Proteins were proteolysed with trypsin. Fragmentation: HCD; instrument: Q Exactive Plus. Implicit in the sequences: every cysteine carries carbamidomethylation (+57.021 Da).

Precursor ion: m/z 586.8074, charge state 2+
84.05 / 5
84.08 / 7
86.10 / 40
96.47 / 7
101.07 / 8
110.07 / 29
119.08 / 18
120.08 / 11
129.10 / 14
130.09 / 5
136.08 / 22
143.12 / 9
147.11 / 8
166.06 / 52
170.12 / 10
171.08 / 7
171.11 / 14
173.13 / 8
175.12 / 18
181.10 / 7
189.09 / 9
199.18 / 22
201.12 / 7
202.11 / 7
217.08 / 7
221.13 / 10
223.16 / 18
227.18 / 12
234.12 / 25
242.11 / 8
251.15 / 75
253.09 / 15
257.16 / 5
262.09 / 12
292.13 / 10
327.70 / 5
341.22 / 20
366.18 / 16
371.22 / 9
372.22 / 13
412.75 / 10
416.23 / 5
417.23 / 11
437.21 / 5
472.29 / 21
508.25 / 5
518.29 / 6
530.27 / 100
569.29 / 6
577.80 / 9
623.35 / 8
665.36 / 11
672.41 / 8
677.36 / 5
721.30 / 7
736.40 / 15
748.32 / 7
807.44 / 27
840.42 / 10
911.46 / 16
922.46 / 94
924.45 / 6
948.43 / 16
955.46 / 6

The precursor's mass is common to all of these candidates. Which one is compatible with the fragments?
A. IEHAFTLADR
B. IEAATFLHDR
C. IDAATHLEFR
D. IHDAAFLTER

The answer is D. Looking at matched b and y ions, we get 2 for A, 2 for B, 2 for C and 11 for D.

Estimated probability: 99%
Marked peaks: 175.12 = y1 +R, 518.29 = y4 +LTE, 665.36 = y5 +F, 736.40 = y6 +A, 807.44 = y7 +A, 922.46 = y8 +D, 530.27 = y9²⁺ +H, 251.15 = b2 +IH, 366.18 = b3 +D, 437.21 = b4 +A, 508.25 = b5 +A, 223.16 = a2, 577.80 = prec-H2O²⁺, 253.09 = internal-HD, 84.05 = imm E-H2O, 86.10 = imm L/I, 110.07 = imm H, 120.08 = imm F